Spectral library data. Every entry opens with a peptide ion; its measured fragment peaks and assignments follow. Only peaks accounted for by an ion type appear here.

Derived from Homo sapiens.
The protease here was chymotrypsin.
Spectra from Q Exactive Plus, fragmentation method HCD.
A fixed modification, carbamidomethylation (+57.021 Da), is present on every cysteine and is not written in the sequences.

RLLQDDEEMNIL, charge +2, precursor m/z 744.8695
101.071 4 imm Q
102.055 15 imm E
104.053 42 imm M
132.102 8 y1
200.139 15 NI-CO internal
217.081 4 DE-CO internal
227.174 4 y2-H2O
228.134 13 NI internal
242.150 3 LQ internal
244.092 3 QD internal
245.076 4 DE internal
245.185 16 y2
246.091 20 MN internal
259.092 6 EE internal
270.191 3 b2
357.122 4 EMN-H2O internal
375.134 3 EMN internal
383.277 9 b3
435.720 3 b7²⁺
491.234 3 b8-H2O²⁺
500.240 11 b8²⁺
511.336 13 b4
565.753 3 b9²⁺
613.781 3 b10-H2O²⁺
622.789 3 b10²⁺
626.363 11 b5
679.318 16 b11²⁺
736.362 5 prec-NH3²⁺
741.387 19 b6
842.436 3 a7
870.428 24 b7
971.477 6 a8
981.449 4 b8-H2O
999.472 85 b8
1112.489 3 b9-H2O
1130.512 37 b9
1216.554 12 a10
1226.530 4 b10-H2O
1227.520 5 b10-NH3
1244.558 100 b10
1357.634 3 b11
Reliability: high, 99%

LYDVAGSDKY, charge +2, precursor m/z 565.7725
101.071 6 AG-CO internal
129.066 4 AG internal
136.076 100 imm Y
143.118 5 VA-CO internal
171.112 6 VA internal
182.081 35 y1
187.108 8 DV-CO internal
215.103 5 DV internal
244.128 15 DK internal
249.159 79 a2
277.154 22 b2
279.098 8 YD internal
286.139 9 DVA internal
310.175 17 y2
313.150 5 SDK-H2O internal
331.124 11 AGSD internal
331.161 4 SDK internal
378.164 7 YDV internal
388.182 6 GSDK internal
392.181 37 b3
425.202 7 y3
449.202 3 YDVA internal
512.237 6 y4
551.247 3 y5-H2O
569.254 22 y5
622.284 3 y6-H2O
640.292 33 y6
739.360 17 y7
836.370 5 y8-H2O
854.386 50 y8
1017.449 18 y9
Reliability: high, 99%

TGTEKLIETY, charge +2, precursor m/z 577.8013
102.055 6 imm E
131.081 10 a2
136.076 53 imm Y
159.076 19 b2
182.081 100 y1
203.102 4 TE-CO internal
213.087 10 TE-H2O internal
215.139 2 IE-CO internal
227.175 4 LI internal
231.097 9 TE internal
240.135 3 EK-H2O internal
242.114 4 b3-H2O
243.134 3 IE internal
258.145 3 EK internal
260.123 7 b3
265.118 12 y2-H2O
283.128 68 y2
341.180 2 TEK-H2O internal
344.182 2 IET internal
355.271 3 KLI internal
356.217 2 LIE internal
359.193 3 TEK internal
371.156 6 b4-H2O
371.228 2 EKL internal
389.166 6 b4
394.160 7 y3-H2O
412.171 3 y3
427.733 3 b8-H2O²⁺
457.264 2 LIET internal
472.276 5 TEKL internal
478.257 4 b9-H2O²⁺
484.310 7 EKLI internal
499.250 3 b5-H2O
517.262 11 b5
568.796 5 prec-H2O²⁺
602.351 3 a6
612.335 13 b6-H2O
630.345 29 b6
715.433 5 a7
725.417 6 b7-H2O
743.431 23 b7
748.415 2 y6-H2O
766.429 4 y6
854.463 12 b8-H2O
872.471 29 b8
955.509 9 b9-H2O
973.525 10 b9
996.515 3 y8
1053.538 2 y9
Reliability: high, 99%

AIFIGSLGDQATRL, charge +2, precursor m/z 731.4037
101.071 4 imm Q
120.081 56 imm F
132.102 4 y1
157.133 30 a2
185.128 40 b2
288.204 4 y2
332.196 49 b3
389.253 4 y3
445.285 5 b4
460.287 5 y4
571.322 6 b6-H2O
588.347 17 y5
686.339 4 y6-NH3
703.379 8 y6
760.392 53 y7
873.482 13 y8
960.511 23 y9
999.532 8 y10-H2O
1000.511 4 y10-NH3
1017.530 100 y10
1130.614 23 y11
1277.686 15 y12
Reliability: high, 99%